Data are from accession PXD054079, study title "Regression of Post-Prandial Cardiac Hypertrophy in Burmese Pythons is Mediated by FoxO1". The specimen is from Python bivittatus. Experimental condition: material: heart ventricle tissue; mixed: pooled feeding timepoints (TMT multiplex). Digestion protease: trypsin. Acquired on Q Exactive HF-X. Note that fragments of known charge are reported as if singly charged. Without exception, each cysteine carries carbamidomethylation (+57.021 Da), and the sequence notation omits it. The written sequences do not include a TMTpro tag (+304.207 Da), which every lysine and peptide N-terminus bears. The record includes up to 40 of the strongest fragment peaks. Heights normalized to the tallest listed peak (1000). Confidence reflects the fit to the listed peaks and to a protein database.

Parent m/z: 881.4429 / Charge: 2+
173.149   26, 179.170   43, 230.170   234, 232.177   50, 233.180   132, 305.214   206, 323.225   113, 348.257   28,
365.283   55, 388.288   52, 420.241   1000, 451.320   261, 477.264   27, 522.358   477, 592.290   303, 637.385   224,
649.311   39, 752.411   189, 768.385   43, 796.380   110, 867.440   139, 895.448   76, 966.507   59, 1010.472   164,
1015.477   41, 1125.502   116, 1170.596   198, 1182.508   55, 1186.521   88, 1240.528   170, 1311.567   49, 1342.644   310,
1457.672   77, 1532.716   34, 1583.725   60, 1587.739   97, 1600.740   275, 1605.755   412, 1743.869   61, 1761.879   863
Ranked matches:
#1 N(+0.98)GDGFVDDDAK - 99%
Mods: deamidation on N1; Elemental formula: C63[13C]14H118N14[15N]4O28; Calculated mass: 1760.8714 Da; Precursor mass error: -0.1 ppm; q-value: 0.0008; Organism: Python bivittatus
Peak identities:
451.32,y1
522.36,y2
637.39,y3
752.41,y4
867.44,y5
966.51,y6
1170.60,y8
1342.64,y10
420.24,b1
477.26,b2
592.29,b3
649.31,b4
796.38,b5
895.45,b6
1010.47,b7
1125.50,b8
1240.53,b9
1311.57,b10
768.39,a5
1761.88,parent
305.21,whole tag